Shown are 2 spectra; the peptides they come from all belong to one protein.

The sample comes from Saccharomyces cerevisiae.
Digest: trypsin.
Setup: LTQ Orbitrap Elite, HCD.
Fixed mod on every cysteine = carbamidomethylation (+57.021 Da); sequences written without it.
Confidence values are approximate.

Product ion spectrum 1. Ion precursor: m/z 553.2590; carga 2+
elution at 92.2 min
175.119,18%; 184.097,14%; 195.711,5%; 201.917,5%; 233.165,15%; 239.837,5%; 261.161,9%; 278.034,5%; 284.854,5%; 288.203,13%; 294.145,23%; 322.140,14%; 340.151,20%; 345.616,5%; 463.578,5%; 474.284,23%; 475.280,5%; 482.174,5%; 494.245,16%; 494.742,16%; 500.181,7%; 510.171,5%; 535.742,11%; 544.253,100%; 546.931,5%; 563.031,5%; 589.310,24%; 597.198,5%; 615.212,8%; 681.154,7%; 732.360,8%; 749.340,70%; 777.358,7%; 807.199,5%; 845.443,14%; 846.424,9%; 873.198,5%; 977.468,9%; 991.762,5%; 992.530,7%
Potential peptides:
- QK[Succinyl]CDWLR: high
Assigned peaks:
175.119  y1
288.203  y2
474.284  y3
589.310  y4
749.340  y5
340.151  b2-NH3
500.181  b3-NH3
615.212  b4-NH3
544.253  p-H2O 2+

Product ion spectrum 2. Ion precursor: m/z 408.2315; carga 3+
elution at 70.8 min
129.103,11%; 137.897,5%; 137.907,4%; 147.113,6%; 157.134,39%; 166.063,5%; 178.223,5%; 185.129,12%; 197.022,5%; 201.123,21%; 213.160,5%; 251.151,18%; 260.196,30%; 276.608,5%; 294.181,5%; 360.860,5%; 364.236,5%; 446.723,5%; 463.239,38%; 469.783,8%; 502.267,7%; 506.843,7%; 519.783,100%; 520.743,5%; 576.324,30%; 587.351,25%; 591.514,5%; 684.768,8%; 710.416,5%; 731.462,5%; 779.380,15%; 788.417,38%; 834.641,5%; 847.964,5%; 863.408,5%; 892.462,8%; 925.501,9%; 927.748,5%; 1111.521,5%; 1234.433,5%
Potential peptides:
- ALLHAK[Succinyl]NDLK: high
Assigned peaks:
147.113  y1
260.196  y2
788.417  y6
463.239  y7 2+
519.783  y8 2+
576.324  y9 2+
185.129  b2
129.103  y1-H2O
157.134  a2
251.151  int(LH)
364.236  int(LLH)

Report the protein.
2-oxoglutarate dehydrogenase, mitochondrial (KGD1, P20967).

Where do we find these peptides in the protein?
QKCDWLR (223-229), ALLHAKNDLK (384-393).

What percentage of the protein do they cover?
17 of the 1014 residues, or 2%.